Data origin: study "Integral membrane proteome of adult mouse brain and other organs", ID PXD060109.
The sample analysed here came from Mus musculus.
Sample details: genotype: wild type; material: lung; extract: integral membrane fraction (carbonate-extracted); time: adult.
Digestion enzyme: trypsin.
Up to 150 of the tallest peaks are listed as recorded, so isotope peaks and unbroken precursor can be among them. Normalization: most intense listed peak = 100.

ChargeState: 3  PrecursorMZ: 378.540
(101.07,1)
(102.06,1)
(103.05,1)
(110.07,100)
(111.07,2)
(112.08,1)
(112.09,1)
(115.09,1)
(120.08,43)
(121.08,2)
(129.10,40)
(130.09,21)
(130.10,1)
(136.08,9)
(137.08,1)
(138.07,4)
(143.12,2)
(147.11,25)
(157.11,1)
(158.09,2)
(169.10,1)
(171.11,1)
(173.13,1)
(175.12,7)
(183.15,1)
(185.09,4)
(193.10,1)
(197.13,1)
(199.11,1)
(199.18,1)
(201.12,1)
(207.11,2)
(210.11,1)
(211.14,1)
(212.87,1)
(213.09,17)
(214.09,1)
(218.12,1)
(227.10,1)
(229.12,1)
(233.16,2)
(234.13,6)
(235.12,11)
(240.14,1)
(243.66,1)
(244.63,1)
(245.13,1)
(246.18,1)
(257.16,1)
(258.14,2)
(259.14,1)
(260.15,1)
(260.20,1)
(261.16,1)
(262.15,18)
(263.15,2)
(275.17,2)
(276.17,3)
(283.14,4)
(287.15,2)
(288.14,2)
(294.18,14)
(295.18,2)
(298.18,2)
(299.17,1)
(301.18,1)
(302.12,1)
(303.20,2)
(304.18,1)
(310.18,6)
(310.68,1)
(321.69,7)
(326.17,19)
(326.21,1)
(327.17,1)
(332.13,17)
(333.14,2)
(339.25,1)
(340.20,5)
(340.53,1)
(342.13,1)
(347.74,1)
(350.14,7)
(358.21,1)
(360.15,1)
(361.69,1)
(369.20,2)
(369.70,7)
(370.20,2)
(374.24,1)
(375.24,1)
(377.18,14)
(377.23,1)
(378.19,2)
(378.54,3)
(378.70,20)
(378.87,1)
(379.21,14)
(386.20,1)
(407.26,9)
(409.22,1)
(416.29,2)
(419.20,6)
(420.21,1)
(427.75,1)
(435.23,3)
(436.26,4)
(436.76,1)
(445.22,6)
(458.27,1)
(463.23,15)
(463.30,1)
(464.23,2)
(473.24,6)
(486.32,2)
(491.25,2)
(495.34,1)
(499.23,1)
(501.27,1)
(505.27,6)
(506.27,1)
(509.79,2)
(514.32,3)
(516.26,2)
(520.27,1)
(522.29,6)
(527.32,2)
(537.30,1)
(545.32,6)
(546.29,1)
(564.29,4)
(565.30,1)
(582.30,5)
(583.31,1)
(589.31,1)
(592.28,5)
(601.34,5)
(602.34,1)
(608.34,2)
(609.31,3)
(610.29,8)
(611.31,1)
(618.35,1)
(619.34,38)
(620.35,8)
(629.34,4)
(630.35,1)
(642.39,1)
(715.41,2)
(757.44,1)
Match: DFRPLKDSR
Assignment confidence: high
PTMs: none
Calculated monoisotopic mass: 1132.5989 Da
Measured neutral mass: 1132.598 Da
Order taken from the database: none
Fragment matches:
120.08 → immonium F
262.15 → y2
175.12 → y1
419.20 → b3
505.27 → y4
601.34 → a5
340.20 → y8^3
629.34 → b5
436.26 → y7^2
378.54 → prec^3
121.08 → immonium F M+1
263.15 → y2 M+1
509.79 → y8^2
158.09 → y1-17
715.41 → y6
516.26 → b4
420.21 → b3 M+1
244.63 → y4-17^2
210.11 → b3^2
360.15 → y3-17
378.87 → prec^3 M+1
340.53 → y8^3 M+1
436.76 → y7^2 M+1
427.75 → y7-17^2
112.09 → immonium R-17
501.27 → y8-17^2
757.44 → b6
618.35 → y5
602.34 → a5 M+1
506.27 → y4 M+1
358.21 → y6^2
499.23 → b4-17
630.35 → b5 M+1
157.11 → y1-18